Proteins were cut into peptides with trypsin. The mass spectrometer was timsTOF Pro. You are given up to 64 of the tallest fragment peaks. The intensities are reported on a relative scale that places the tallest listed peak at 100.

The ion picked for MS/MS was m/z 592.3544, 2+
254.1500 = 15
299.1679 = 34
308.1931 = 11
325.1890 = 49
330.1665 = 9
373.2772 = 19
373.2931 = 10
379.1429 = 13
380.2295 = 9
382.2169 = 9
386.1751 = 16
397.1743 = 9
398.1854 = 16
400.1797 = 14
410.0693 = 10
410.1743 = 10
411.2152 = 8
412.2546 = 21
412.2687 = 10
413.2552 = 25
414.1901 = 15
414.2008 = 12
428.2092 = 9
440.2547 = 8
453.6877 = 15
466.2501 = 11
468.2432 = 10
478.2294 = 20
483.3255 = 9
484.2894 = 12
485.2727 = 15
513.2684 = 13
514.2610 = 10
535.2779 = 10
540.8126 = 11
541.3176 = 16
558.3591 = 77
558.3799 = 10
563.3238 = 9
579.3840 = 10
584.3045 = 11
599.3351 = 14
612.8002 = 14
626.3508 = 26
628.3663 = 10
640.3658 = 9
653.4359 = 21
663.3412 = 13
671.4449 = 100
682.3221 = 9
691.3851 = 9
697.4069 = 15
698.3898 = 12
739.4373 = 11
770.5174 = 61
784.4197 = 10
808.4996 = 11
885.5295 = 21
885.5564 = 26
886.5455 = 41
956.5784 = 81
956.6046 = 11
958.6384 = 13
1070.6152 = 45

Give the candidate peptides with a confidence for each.
LNADVLGQLIK - 99%

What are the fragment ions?
299.17 (b3+), 373.28 (y3+), 397.17 (b4-NH3+), 400.18 (internal-NADV), 412.25 (internal-LGQL), 414.20 (b4+), 483.33 (y4-H2O+), 485.27 (a5+), 513.27 (b5+), 558.36 (y5+), 626.35 (b6+), 671.44 (y6+), 770.52 (y7+), 885.53 (y8+), 956.58 (y9+), 1070.62 (y10+)

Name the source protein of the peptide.
Probable 26S proteasome regulatory subunit rpn3 (rpn3, O42897), residues 73 to 83.

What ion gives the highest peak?
m/z 671.4449 is identified as y6+, representing the last 6 residues (LGQLIK), charge 1+.

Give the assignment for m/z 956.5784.
Ion: y9+. m/z: 956.5784. Corresponds to the last 9 residues (ADVLGQLIK), charge 1+.

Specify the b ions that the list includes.
b3, b4, b5 and b6.